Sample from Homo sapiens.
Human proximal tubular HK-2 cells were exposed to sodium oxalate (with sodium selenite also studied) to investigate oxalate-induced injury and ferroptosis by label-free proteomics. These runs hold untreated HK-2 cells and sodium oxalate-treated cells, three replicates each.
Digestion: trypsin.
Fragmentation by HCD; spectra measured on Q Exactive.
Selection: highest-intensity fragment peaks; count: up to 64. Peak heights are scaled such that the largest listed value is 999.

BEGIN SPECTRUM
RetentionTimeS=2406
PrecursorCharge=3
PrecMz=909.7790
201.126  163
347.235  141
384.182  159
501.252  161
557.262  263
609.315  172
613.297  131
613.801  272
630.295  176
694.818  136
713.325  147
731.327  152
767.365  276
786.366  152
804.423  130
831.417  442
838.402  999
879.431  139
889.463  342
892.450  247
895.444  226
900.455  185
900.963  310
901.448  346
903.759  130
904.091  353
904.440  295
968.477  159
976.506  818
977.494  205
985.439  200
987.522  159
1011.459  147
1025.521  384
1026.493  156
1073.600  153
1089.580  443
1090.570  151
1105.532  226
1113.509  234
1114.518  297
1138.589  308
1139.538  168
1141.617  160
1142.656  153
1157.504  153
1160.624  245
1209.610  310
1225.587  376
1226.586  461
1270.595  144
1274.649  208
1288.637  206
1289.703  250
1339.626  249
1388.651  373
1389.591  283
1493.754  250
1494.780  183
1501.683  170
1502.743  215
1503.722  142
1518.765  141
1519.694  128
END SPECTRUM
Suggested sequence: VDERPC[+57.0215]IDQLLYSQDKHEYYR, probability 99%
PTMs: carbamidomethylation on C6
Chemical formula: C119H179N33O39S
Calculated monoisotopic mass: 2726.2759 Da
Explained intensity: 40%
Backbone bonds with an ion: 11 of 20
Protein match: GDP-fucose protein O-fucosyltransferase 2 (POFUT2, Q9Y2G5)
Residues: 156-176
Species: Homo sapiens
Order taken from the database: V1-D2, E3-R4, P5-D8, S13-D15, Y19-R21
Annotation: y3 = 501.252; y4 = 630.295; y5 = 767.365; y5(2+) = 384.182; y6 = 895.444; y9 = 1225.587; y9(2+) = 613.297; y10 = 1388.651; y10(2+) = 694.818; y11 = 1501.683; y17(2+) = 1114.518; y19(3+) = 838.402; b8 = 985.439; b9 = 1113.509; b9(2+) = 557.262; b10 = 1226.586; b10(2+) = 613.801; b12 = 1502.743; y15-NH3(2+) = 977.494; b13-H2O(2+) = 786.366; b18-NH3(2+) = 1105.532; precursor-H2O(3+) = 903.759; precursor-NH3(3+) = 904.091